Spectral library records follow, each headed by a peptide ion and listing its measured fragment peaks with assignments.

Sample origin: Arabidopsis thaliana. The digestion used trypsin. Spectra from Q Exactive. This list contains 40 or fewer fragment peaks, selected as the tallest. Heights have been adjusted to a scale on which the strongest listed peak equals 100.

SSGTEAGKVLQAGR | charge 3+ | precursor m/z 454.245
102.055 26 = immonium E
104.053 7
110.072 10
120.081 18
129.066 9
129.102 100
130.086 9
136.076 21
147.076 34 = a2
147.113 19
157.061 6 = b2-H2O
171.149 6
173.129 20
175.071 18 = b2
175.119 17 = y1
186.123 8
210.026 24
275.206 7
303.179 7 = y3
341.219 6 = int(VLQ)
380.166 20
390.220 7
414.756 11 = y8²⁺
420.559 7
420.899 7
431.236 17 = y4
436.158 52
436.212 7
448.241 6 = precursor-H2O³⁺
450.273 28 = y9²⁺
459.328 24
460.252 18
514.795 18 = y10²⁺
544.320 27 = y5
566.783 21
585.328 6
593.828 22 = y12²⁺
643.384 30 = y6
708.363 8
828.497 20 = y8
Confidence: 99%

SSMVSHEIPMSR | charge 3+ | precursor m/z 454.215
98.061 18
101.072 14
102.055 21 = immonium E
104.053 39 = immonium M
110.072 24 = immonium H
120.081 14
126.056 15
129.066 21
129.102 46
136.076 24
147.077 45 = a2
147.113 15
175.072 27 = b2
201.124 29
203.123 14
225.098 22 = int(SH)
226.120 16
245.626 19 = y4²⁺
269.955 19
325.187 15
347.851 11
354.140 14 = int(SHE)
392.221 14
393.193 13 = y3
424.220 19
435.220 37 = y7²⁺
440.751 21
472.748 62
478.736 44 = y8²⁺
490.245 100 = y4
521.275 36
528.272 15 = y9²⁺
593.793 27 = y10²⁺
603.329 27 = y5
642.326 20
660.336 14
732.374 41 = y6
783.435 19
847.431 23
956.462 23 = y8
Confidence: 99%

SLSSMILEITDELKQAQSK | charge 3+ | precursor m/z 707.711
173.128 100 = a2
178.053 6
201.123 33 = b2
210.025 18
217.137 6
234.144 8 = y2
243.133 8 = int(LE)
258.108 16
288.099 10 = int(SSM-H2O)
288.153 6 = b3
306.112 8 = int(SSM)
356.217 6 = int(ILE)
357.175 10 = b4-H2O
419.195 11 = int(LSSM)
433.241 6 = y4
532.280 5
561.299 8 = y5
574.297 10 = y10²⁺
602.360 7
630.841 10 = y11²⁺
636.352 5
689.392 9 = y6
695.364 14 = y12²⁺
701.427 5
751.907 26 = y13²⁺
802.478 6 = y7
808.449 19 = y14²⁺
873.972 7 = y15²⁺
917.476 10 = y16²⁺
917.989 7
929.543 8
931.518 7 = y8
960.999 34 = y17²⁺
1000.573 5
1046.539 13 = y9
1057.597 25
1147.595 29 = y10
1260.678 19 = y11
1389.726 16 = y12
1502.799 13 = y13
Confidence: 99%